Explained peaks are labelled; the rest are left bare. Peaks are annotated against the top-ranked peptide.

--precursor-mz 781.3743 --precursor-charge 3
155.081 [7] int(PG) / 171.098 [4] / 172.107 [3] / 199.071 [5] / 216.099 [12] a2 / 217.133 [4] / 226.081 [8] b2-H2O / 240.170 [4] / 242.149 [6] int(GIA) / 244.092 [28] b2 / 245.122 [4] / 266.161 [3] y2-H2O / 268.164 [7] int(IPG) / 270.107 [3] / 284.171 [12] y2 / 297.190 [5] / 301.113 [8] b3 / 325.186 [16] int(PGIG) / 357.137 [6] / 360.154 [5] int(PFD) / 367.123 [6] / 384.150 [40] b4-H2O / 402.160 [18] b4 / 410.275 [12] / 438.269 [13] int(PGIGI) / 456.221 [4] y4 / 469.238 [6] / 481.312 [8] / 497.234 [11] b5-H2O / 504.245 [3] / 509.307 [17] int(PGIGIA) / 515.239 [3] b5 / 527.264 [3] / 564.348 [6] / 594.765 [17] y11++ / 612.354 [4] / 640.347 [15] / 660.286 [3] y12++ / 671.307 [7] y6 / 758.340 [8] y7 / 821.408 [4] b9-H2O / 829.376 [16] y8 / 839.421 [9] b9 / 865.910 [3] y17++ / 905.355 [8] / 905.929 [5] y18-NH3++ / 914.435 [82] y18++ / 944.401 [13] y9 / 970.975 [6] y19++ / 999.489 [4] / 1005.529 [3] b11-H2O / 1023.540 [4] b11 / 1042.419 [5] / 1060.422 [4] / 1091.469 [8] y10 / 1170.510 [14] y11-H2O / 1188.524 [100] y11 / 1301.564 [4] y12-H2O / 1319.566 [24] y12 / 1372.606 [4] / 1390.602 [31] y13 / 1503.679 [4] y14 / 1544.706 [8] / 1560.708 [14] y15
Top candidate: NEGTIPGIGIAMPFDASSQGDHK
ID confidence: confident
Not ruled out: none in contention
Theoretical neutral mass: 2341.1009 Da
Bonds covered: 17 of 22

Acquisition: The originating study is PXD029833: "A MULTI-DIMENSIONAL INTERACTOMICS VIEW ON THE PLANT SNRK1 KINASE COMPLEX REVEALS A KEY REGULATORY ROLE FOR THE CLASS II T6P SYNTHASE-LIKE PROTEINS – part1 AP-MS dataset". Organism(s): Arabidopsis thaliana. Proteolysis: trypsin.